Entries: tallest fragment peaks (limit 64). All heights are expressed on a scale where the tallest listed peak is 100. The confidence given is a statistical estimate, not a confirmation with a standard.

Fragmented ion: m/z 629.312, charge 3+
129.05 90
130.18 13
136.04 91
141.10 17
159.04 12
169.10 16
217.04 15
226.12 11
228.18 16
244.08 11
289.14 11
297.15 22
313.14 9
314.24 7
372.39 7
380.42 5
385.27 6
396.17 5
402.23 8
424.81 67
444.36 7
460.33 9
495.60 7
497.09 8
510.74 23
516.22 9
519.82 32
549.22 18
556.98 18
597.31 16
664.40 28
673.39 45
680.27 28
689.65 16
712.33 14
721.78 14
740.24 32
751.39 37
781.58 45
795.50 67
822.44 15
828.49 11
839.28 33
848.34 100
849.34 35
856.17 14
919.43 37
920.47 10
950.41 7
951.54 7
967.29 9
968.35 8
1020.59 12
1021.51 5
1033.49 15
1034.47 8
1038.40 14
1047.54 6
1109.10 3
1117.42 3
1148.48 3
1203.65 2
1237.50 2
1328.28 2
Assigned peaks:
136.04: imm(Y)
226.12: b2-18
244.08: b2
313.14: b4(2+)
385.27: y3-17
402.23: y3
424.81: y7(2+)
460.33: y8(2+)
495.60: b12(3+)
510.74: b8-18(2+)
519.82: b8(2+)
549.22: y4
680.27: y5
740.24: b5
751.39: y6
839.28: b6
848.34: y7
849.34: y7 M+1
856.17: b14(2+)
919.43: y8
920.47: y8 M+1
950.41: b7-17
967.29: b7
1038.40: b8
1047.54: y9
1117.42: b9-18
Proposed peptide: KDW[Dioxidation]YDVKAPAMFNIR - highly likely
Mods: dioxidation on W3 | Elemental formula: C86H128N22O24S | Share of listed intensity explained: 52% | Bonds covered: 11 of 14

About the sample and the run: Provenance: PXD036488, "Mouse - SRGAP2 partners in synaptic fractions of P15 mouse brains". Taxon: Mus musculus. The sample: strain: Swiss; material: brain synaptic membrane fraction; time: postnatal day 15; extract: co-immunoprecipitation, on-bead tryptic digest. Enzyme: trypsin. Peptides were fragmented with HCD and the spectra were recorded on Orbitrap Fusion. Fragment tolerance: 0.5 m/z.